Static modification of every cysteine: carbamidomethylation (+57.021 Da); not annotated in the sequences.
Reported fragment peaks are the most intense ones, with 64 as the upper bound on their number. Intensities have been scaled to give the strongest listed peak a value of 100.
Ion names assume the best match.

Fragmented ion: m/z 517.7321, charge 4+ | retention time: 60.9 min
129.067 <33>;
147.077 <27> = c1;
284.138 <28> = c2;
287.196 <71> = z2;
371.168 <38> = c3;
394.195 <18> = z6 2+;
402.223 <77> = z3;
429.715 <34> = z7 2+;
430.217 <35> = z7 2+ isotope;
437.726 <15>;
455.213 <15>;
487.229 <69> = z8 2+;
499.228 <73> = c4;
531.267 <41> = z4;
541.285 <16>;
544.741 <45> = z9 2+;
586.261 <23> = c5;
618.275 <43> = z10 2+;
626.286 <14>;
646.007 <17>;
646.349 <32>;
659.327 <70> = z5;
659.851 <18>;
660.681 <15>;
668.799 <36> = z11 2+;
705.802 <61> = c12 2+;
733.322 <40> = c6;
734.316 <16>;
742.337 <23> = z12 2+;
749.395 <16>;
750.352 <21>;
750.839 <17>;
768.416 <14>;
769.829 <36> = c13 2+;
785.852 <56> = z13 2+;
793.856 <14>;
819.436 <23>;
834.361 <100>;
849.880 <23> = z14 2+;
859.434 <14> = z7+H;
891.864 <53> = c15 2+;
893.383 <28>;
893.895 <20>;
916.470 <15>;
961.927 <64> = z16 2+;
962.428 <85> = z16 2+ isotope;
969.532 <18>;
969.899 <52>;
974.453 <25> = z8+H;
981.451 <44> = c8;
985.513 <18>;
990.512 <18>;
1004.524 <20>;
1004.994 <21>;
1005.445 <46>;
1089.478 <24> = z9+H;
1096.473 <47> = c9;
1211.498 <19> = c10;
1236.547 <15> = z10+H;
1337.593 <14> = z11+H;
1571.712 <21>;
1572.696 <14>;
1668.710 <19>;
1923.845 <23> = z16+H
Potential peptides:
1. EHSQSFTFDDAQQEDRK [0.99]
Mods: none; Theoretical neutral mass: 2066.8930 Da; Matched intensity: 67%; Source protein: Chaperone Ric-8A (Ric8a, Q3TIR3); Location: 28-44; Species: Mus musculus

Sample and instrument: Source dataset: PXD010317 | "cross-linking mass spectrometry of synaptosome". In terms of species, the sample is from Mus musculus. Protein cleavage by trypsin. Recorded with ETD fragmentation (instrument: LTQ Orbitrap Elite).